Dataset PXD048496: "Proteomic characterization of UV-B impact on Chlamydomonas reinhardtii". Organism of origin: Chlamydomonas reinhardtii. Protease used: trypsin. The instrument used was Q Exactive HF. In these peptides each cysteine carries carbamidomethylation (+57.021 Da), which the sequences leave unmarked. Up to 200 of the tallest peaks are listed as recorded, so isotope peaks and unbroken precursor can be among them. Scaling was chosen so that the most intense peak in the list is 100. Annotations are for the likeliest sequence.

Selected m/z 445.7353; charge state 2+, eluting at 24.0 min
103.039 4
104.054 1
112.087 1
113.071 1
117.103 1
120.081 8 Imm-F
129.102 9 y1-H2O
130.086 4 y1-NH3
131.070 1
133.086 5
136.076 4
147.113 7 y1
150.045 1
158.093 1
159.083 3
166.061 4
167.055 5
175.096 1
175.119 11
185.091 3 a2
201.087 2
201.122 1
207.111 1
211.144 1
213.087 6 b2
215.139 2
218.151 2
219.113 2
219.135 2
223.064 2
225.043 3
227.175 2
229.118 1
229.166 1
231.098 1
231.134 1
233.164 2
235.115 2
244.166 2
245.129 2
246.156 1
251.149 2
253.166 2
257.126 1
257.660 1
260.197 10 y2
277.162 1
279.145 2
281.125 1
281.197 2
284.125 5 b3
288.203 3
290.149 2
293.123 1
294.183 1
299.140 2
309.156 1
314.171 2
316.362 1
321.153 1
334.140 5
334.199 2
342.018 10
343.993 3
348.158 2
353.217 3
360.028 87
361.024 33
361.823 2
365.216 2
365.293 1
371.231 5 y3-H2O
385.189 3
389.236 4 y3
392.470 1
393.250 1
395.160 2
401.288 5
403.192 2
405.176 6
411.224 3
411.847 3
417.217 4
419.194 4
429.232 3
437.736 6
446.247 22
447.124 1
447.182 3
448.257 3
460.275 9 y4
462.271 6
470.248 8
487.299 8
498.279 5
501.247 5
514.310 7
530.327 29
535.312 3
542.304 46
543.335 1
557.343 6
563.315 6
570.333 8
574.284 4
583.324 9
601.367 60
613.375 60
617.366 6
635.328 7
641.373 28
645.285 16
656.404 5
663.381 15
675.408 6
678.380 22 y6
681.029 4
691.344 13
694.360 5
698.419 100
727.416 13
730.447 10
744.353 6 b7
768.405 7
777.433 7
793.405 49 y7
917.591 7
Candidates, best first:
1) PDAFAELK, 0.90
PTMs: none
Molecular formula: C41H63N9O13
Share of listed intensity explained: 15%
Bonds covered: 7 of 7
Observed mass: 889.456 Da
Termini: one end was not made by the enzyme